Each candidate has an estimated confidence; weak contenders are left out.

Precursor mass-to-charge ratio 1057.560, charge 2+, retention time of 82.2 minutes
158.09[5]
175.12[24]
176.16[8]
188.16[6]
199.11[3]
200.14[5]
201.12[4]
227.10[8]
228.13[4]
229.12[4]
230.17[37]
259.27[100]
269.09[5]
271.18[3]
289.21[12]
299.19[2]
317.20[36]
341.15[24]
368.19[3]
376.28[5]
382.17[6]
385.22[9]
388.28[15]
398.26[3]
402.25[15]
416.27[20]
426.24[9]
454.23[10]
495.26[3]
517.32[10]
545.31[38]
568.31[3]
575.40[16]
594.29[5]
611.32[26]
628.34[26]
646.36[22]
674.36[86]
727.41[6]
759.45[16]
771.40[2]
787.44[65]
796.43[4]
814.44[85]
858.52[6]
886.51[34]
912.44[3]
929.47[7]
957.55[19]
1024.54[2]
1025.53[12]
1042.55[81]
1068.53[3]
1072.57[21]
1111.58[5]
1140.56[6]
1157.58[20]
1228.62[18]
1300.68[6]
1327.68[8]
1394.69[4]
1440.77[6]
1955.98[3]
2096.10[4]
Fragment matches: 158.09 [y1-NH3], 175.12 [y1], 199.11 [int(PE-CO)], 200.14 [int(NI-CO)], 201.12 [int(VE-CO)], 227.10 [int(PE)], 228.13 [int(NI)], 229.12 [int(VE)], 230.17 [tag ion], 271.18 [y2-NH3], 289.21 [a1], 317.20 [b1], 341.15 [int(PEN)], 385.22 [y3-NH3], 388.28 [a2], 398.26 [b2-H2O], 402.25 [y3], 416.27 [b2], 454.23 [int(PENI)], 517.32 [a3], 545.31 [b3], 611.32 [y5-NH3], 628.34 [y5], 646.36 [a4], 674.36 [b4], 727.41 [y6], 759.45 [a5], 787.44 [b5], 796.43 [y7-H2O], 814.44 [y7], 858.52 [a6], 886.51 [b6], 912.44 [y8-NH3], 929.47 [y8], 957.55 [b7], 1024.54 [y9-H2O], 1025.53 [y9-NH3], 1042.55 [y9], 1072.57 [b8], 1140.56 [y10-NH3], 1157.58 [y10], 1228.62 [y11], 1300.68 [b10], 1327.68 [y12], 1440.77 [y13]
Best match: [TMT6plex]-SVEELVADLDSVPENIR, probability 99%
Elemental formula: C88[13C]4H153N22[15N]O33; Monoisotopic mass: 2113.1106 Da; Intensity explained: 82%

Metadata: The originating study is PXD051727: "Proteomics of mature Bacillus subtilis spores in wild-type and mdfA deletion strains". Organism(s): Bacillus subtilis PY79. Conditions of this sample: strain: PY79; material: mature spores; extract: high pH reversed-phase peptide fraction; fraction: 1. The sample was digested using trypsin. Measurements were performed with Orbitrap Fusion as the instrument.